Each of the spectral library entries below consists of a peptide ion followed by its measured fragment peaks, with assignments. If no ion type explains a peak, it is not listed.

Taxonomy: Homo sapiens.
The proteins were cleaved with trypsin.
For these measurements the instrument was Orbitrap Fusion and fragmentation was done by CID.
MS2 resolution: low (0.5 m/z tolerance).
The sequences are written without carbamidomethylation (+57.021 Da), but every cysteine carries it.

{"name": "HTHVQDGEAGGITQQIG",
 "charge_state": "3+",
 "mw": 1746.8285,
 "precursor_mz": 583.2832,
 "peak_list": [[475.35,18,"b4"],[488.41,29,"b9++"],[545.34,90,"b11++"],[602.11,100,"b12++"],[643.47,36,"b13-H2O++"],[652.57,44,"b13++"],[716.51,43,"y7"],[717.55,13,"y7 M+1"],[780.60,81,"b15++"],[1089.47,19,"b11"],[1202.61,15,"b12"]]}
How sure: secure

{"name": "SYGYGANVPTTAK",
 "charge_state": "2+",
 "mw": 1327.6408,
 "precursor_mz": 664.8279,
 "peak_list": [[136.18,12,"imm. Y"],[223.12,51,"a2"],[251.16,17,"b2"],[308.14,47,"b3"],[443.19,22,"a4"],[517.32,43,"y5"],[616.54,24,"y6"],[656.05,100,"precursor-H2O++"],[730.51,40,"y7"],[731.43,23,"y7 M+1"],[858.53,99,"y9"],[1021.54,28,"y10"],[1078.56,84,"y11"],[1094.51,10,"b11-NH3"]]}
How sure: secure

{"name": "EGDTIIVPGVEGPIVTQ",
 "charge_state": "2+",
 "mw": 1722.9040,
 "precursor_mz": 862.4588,
 "peak_list": [[147.12,8,"y1"],[248.13,13,"y2"],[274.16,5,"a3"],[516.31,21,"b5"],[557.25,8,"y5"],[611.34,18,"b6-H2O"],[614.54,9,"y6"],[629.34,13,"b6"],[710.46,16,"b7-H2O"],[726.33,5,"y7-NH3"],[728.41,18,"b7"],[807.43,9,"b8-H2O"],[978.50,6,"y10-H2O"],[981.55,6,"b10"],[996.59,100,"y10"],[1077.54,5,"y11-H2O"],[1167.56,6,"b12"]]}
How sure: secure

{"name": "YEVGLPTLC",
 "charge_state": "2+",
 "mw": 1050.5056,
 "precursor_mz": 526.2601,
 "peak_list": [[179.09,38,"y1"],[265.06,18,"a2"],[292.15,36,"y2"],[293.17,33,"b2"],[490.30,100,"y4"],[491.27,41,"y4 M+1"],[562.36,36,"b5"],[563.25,15,"b5 M+1"],[732.47,11,"a7"],[759.42,10,"y7"],[760.39,23,"b7"]]}
How sure: secure